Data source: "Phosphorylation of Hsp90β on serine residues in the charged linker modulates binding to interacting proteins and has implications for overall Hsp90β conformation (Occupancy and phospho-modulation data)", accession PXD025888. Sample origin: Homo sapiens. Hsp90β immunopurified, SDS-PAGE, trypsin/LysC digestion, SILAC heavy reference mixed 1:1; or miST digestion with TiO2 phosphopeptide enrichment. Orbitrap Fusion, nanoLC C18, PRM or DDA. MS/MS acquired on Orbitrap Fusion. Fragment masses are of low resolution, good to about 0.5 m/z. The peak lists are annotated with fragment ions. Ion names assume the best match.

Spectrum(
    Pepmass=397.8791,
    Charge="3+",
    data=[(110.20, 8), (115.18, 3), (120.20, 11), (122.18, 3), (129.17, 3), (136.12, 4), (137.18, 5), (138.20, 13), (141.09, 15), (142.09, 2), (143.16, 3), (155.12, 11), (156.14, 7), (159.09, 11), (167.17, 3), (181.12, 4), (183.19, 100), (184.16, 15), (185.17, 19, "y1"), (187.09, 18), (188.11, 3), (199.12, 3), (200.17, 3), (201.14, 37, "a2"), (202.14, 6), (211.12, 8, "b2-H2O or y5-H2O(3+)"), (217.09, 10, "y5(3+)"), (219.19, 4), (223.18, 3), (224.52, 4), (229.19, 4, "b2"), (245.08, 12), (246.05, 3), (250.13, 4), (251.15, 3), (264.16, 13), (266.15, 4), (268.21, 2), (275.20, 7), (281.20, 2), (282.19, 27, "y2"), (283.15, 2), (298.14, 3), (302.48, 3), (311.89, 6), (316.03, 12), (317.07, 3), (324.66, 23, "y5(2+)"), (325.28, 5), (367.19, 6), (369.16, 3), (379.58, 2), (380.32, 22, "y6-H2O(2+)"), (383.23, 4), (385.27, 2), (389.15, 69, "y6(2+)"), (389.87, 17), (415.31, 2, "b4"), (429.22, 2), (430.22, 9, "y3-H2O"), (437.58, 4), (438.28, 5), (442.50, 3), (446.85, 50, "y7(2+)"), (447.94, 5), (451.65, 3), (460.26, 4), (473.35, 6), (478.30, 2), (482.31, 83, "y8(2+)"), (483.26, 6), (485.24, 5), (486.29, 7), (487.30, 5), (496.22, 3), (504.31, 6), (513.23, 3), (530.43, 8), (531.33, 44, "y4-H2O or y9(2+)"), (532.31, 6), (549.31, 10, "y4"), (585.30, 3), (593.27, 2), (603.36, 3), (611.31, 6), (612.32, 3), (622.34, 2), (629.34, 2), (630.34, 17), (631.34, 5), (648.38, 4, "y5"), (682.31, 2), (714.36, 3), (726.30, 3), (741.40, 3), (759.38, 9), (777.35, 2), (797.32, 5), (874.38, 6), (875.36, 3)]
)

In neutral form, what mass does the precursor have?
Neutral mass: 1190.615 Da; formula: (m/z − 1.00728) × 3.

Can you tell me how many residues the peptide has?
The peptide is 10 residues long.

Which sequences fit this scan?
EVADEVTR(+10.01)PR(+10.01)
P(correct): 99%

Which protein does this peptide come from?
DNA replication licensing factor MCM5 (MCM5, P33992), residues 105 to 114.